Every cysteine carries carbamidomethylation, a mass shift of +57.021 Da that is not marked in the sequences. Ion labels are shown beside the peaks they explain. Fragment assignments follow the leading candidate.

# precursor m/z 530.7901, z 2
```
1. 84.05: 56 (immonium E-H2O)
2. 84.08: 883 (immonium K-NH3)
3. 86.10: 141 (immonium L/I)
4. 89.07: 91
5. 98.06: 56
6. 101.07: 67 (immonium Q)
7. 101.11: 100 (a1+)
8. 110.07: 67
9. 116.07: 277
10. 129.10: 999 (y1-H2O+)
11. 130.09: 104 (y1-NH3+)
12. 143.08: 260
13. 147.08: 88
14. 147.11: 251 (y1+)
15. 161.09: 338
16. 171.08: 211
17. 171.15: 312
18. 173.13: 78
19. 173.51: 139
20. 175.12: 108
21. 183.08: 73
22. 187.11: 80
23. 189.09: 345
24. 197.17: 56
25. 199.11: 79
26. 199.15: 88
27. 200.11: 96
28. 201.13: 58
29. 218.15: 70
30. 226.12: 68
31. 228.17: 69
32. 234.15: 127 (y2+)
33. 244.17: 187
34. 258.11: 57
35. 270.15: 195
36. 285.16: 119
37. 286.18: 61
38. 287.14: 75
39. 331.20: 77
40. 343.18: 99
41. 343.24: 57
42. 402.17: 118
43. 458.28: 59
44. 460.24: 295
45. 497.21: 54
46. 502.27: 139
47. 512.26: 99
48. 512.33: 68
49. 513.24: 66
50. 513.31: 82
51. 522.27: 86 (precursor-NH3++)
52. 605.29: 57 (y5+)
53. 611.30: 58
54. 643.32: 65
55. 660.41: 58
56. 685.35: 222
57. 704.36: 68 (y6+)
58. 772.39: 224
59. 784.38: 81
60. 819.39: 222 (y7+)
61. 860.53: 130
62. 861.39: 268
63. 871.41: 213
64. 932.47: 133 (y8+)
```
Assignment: KIDVNEQSK
Match probability: 90%
PTMs: none
Formula: C44H77N13O17
Monoisotopic mass: 1059.5560 Da
Error: +9.1 ppm
Protein match: Multifunctional tryptophan biosynthesis protein (TRP3, P00937)
Location: 225-233
Organism: Saccharomyces cerevisiae
Measured neutral mass: 1059.566 Da
Residues whose order the peaks leave open: N5-Q7

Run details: Organism: Saccharomyces cerevisiae. Experimental condition: method: nano C18 LC, Orbitrap Fusion DDA, label-free. For digestion, trypsin was used. Dissociation method: HCD.